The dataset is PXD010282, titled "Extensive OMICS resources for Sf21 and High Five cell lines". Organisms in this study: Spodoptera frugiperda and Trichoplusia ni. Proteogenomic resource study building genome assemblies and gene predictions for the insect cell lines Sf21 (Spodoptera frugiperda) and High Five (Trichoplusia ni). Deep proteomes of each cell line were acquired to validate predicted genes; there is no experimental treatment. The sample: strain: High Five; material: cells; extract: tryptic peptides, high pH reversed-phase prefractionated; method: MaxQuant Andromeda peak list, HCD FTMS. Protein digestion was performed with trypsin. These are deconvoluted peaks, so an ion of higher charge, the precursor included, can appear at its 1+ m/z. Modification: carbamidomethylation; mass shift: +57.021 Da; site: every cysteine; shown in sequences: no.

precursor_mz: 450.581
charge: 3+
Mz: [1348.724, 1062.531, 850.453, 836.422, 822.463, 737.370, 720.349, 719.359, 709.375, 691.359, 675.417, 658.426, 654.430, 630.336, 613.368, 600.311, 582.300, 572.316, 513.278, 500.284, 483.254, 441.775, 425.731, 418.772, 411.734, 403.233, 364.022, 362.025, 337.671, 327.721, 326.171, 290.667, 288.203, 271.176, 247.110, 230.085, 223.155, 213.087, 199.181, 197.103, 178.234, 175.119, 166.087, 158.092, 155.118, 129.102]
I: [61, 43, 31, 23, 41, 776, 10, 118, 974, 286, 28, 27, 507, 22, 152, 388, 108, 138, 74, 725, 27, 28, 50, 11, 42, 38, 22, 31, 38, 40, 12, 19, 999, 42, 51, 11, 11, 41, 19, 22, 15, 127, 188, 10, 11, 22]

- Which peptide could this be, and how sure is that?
  ERLNSHLPDIR
Estimated probability: 0.99

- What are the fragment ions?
  175.119  y1
288.203  y2
403.233  y3
500.284  y4
613.368  y5
513.278  b4
600.311  b5
737.370  b6
850.453  b7
425.731  b7^2+
1062.531  b9
158.092  y1-NH3
271.176  y2-NH3
483.254  y4-NH3
582.300  b5-H2O
719.359  b6-H2O
720.349  b6-NH3
572.316  a5
709.375  a6
822.463  a7
213.087  internal PD
326.171  internal LPD

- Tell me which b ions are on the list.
  b4, b5, b6, b7 and b9.

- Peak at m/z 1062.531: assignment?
  Ion b9 is the peak at m/z 1062.531: the first 9 residues (ERLNSHLPD), charge 1+.

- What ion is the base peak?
  m/z 288.203 is y2: the last 2 residues (IR), charge 1+.